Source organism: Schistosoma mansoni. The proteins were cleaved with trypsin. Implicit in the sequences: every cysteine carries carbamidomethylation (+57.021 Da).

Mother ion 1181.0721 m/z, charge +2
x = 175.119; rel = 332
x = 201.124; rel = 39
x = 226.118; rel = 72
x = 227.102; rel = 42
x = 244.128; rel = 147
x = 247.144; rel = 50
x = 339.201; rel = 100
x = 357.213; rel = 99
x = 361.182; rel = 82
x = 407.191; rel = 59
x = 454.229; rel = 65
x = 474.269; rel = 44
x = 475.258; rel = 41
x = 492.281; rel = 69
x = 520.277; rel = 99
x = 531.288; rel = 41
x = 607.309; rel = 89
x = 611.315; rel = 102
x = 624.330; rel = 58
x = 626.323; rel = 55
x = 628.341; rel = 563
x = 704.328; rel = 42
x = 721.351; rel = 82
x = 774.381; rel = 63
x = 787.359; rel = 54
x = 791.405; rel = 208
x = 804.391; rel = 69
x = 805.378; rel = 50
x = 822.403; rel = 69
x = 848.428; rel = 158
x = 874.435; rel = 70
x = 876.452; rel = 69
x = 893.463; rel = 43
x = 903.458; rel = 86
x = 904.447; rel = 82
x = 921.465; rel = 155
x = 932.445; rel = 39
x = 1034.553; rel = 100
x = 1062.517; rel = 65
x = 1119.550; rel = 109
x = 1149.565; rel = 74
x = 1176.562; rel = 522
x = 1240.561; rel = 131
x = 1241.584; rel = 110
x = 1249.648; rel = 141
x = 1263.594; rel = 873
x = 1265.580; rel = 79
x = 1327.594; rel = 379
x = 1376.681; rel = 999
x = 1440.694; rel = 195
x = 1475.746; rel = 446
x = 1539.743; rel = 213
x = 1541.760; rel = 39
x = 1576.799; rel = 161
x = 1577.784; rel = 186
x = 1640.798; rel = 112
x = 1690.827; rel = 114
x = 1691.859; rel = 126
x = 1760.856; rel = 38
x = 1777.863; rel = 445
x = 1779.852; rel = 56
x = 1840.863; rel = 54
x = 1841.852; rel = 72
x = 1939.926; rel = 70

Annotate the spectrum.
| m/z | ion |
|---|---|
| 175.119 | y1 +R |
| 361.182 | y3 +AD |
| 474.269 | y4 +I |
| 531.288 | y5 +G |
| 628.341 | y6 +P |
| 791.405 | y7 +Y |
| 1240.561 | y12 |
| 1327.594 | y13 +S |
| 1539.743 | y15 +VL |
| 1640.798 | y16 +T |
| 1841.852 | y18 +SN |
| 244.128 | b2 +KD |
| 357.213 | b3 +L |
| 520.277 | b4 +Y |
| 607.309 | b5 +S |
| 721.351 | b6 +N |
| 822.403 | b7 +T |
| 921.465 | b8 +V |
| 1034.553 | b9 +L |
| 611.315 | y6-NH3 |
| 774.381 | y7-NH3 |
| 874.435 | y8-CH4SO |
| 1062.517 | y10-CH4SO |
| 1119.550 | y11-CH4SO |
| 1176.562 | y12-CH4SO |
| 1263.594 | y13-CH4SO |
| 1376.681 | y14-CH4SO |
| 1475.746 | y15-CH4SO |
| 1576.799 | y16-CH4SO |
| 1777.863 | y18-CH4SO |
| 226.118 | b2-H2O |
| 227.102 | b2-NH3 |
| 339.201 | b3-H2O |
| 704.328 | b6-NH3 |
| 804.391 | b7-H2O |
| 805.378 | b7-NH3 |
| 903.458 | b8-H2O |
| 904.447 | b8-NH3 |
| 492.281 | a4 |
| 201.124 | int(TV) |
| 454.229 | int(PGIAD) |

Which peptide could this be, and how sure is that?
KDLYSNTVLSGGSTM(+15.99)YPGIADR (99%)

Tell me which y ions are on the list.
y1, y3, y4, y5, y6, y7, y12, y13, y15, y16 and y18.

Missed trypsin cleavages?
Yes; the enzyme missed 1, after K1.

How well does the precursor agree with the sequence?
The m/z calculates to 1181.0732, so the error is -0.9 ppm.

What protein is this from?
Actin-1 (P53470), residues 292 to 313; it is shared, with other genes numbering 1.